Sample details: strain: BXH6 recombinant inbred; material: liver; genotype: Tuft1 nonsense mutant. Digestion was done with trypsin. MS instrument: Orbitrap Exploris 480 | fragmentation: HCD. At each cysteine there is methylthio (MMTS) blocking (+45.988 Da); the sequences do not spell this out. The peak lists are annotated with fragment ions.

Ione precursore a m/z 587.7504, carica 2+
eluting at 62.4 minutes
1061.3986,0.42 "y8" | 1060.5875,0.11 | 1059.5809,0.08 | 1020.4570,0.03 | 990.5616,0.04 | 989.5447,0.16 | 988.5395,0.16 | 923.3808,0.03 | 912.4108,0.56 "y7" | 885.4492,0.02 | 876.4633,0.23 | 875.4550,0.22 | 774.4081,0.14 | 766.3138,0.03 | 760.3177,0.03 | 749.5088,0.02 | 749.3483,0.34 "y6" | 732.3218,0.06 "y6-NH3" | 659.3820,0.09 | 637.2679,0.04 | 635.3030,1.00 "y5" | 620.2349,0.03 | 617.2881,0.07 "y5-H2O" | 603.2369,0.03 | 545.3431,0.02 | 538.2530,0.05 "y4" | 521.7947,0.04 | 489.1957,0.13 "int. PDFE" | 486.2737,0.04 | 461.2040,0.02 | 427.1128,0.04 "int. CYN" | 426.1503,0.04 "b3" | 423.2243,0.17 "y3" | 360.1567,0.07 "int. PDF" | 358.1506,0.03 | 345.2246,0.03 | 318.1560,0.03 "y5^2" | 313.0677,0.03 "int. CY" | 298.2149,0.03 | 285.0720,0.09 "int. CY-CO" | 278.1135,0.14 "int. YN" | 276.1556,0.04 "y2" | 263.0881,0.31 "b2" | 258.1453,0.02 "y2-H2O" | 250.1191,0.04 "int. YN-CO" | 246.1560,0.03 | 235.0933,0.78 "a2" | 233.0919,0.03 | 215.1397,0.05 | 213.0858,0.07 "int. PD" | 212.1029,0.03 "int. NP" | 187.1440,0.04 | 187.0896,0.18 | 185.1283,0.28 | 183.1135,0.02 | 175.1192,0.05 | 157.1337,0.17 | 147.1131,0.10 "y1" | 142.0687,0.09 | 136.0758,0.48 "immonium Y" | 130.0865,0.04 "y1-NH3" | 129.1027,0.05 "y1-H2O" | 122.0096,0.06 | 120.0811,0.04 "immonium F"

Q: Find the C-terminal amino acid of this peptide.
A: That is lysine (K).

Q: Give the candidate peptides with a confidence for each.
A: LCYNPDFEK 0.99
Probably co-isolated: IALTDNSLVAR (2+), giving y1 175.1192, b2 185.1283, y2 246.1560, b3 298.2149, y3 345.2246, y5 545.3431, y6 659.3820, y7 774.4081, y8 875.4550, y9 988.5395, y10 1059.5809